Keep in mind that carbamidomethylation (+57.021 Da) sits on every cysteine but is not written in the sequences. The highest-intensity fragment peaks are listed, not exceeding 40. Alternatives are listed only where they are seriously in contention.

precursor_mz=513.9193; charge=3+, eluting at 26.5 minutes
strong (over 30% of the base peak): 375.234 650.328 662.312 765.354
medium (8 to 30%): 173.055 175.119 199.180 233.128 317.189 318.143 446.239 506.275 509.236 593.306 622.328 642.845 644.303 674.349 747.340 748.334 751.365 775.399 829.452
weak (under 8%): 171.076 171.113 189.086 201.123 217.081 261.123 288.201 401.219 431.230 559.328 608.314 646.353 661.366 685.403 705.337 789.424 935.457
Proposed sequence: TDKPYGIN(+0.98)GSMSLR [0.99]
Elemental formula: C65H106N18O23S
Theoretical neutral mass: 1538.7399 Da
Precursor error: -2.5 ppm
Share of listed intensity explained: 78%
Bond coverage: 10 of 13
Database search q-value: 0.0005
Neutral mass: 1538.736 Da
Ion assignments:
* 171.113 = GI internal
* 173.055 = N(+0.98)G internal
* 175.119 = y1
* 189.086 = a2
* 201.123 = SL internal
* 217.081 = b2
* 233.128 = PY-28 internal
* 261.123 = PY internal
* 288.201 = y2
* 318.143 = PYG internal
* 375.234 = y3
* 431.230 = PYGI internal
* 446.239 = KPYG internal
* 506.275 = y4
* 593.306 = y5
* 644.303 = b6-18
* 650.328 = y6
* 662.312 = b6
* 747.340 = y7-18
* 748.334 = y7-17
* 765.354 = y7
* 775.399 = b7
* 935.457 = y9

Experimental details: Derived from Nicotiana benthamiana. Conditions of this sample: material: leaf; treatment: biotin labelling; time: 2 h; extract: streptavidin enrichment of biotinylated proteins. Peptides were produced with trypsin as the protease. The fragmentation method was HCD, and the measurements were made on Q Exactive.